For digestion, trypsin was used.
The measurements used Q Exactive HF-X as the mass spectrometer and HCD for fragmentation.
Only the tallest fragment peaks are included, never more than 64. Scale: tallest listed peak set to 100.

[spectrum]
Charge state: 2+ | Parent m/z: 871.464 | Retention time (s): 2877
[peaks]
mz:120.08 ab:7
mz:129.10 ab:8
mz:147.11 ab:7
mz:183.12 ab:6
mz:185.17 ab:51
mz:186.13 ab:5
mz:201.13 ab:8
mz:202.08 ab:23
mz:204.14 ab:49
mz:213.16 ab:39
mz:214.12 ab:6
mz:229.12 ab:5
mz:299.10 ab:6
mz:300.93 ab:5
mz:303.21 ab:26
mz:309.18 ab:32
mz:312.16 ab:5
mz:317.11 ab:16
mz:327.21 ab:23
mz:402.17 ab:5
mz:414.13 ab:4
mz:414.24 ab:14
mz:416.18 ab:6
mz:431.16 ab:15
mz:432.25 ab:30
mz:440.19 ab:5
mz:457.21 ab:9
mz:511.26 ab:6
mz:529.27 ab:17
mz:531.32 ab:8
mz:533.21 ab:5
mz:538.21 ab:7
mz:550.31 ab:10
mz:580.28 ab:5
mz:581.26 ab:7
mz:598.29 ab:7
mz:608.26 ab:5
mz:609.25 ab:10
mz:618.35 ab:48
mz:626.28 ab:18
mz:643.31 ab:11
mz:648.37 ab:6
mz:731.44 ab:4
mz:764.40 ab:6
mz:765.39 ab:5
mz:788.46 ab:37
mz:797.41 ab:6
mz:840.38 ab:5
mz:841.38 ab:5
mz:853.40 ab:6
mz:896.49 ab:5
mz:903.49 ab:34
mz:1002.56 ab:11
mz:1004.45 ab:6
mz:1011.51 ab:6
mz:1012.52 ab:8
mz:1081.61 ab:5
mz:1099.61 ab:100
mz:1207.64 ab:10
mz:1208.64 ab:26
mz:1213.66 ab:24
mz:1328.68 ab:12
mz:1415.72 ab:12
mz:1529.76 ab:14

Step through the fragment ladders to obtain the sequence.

Precursor m/z = 871.464, charge = 2+, neutral mass = 1740.913 Da.

y series (read from the C-terminus; start 19.018, water plus a proton):
y1 147.11: +128.09 = K
y2 204.14: +57.03 = G
y3 303.21: +99.07 = V
y4 432.25: +129.04 = E
y5 531.32: +99.07 = V
y6 618.35: +87.03 = S
y7 731.44: +113.09 = L/I
y8 788.46: +57.02 = G
y9 903.49: +115.03 = D
y10 1002.56: +99.07 = V
y11 1099.61: +97.05 = P
y12 1213.66: +114.05 = N
y13 1328.68: +115.02 = D
y14 1415.72: +87.04 = S
y15 1529.76: +114.04 = N
From the final y ion to the whole peptide (MH+): 212.16 = a gap (could be L/I + V, in either order)

In the b series, reading runs from the N-terminus and begins at a proton (1.007):
b2 213.16: +212.15 = a gap (could be L/I + V, in either order)
b3 327.21: +114.05 = N
b4 414.24: +87.03 = S
b5 529.27: +115.03 = D
b6 643.31: +114.04 = N

Partial sequence: (212.15 Da)NSDNPVDGLSVEVGK. L = Leu or Ile.

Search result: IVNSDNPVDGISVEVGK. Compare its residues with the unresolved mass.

212.15 = IV (calculated 212.152)
The peptide's calculated mass is 1740.889 Da.

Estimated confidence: almost certain
Annotation: y1-H2O (129.10) | y1 (147.11) | IS-H2O internal (183.12) | a2 (185.17) | y2-H2O (186.13) | IS internal (201.13) | NS internal (202.08) | y2 (204.14) | b2 (213.16) | VN internal (214.12) | VE internal (229.12) | NSD-H2O internal (299.10) | y3 (303.21) | PVD internal (312.16) | NSD internal (317.11) | b3 (327.21) | b4 (414.24) | VNSD internal (416.18) | NSDN internal (431.16) | y4 (432.25) | b5-H2O (511.26) | b5 (529.27) | y5 (531.32) | y11^2 (550.31) | y6 (618.35) | b6-NH3 (626.28) | b6 (643.31) | y7 (731.44) | y15^2 (765.39) | y8 (788.46) | y9 (903.49) | y10 (1002.56) | y11-H2O (1081.61) | y11 (1099.61) | y12 (1213.66) | y13 (1328.68) | y14 (1415.72) | y15 (1529.76)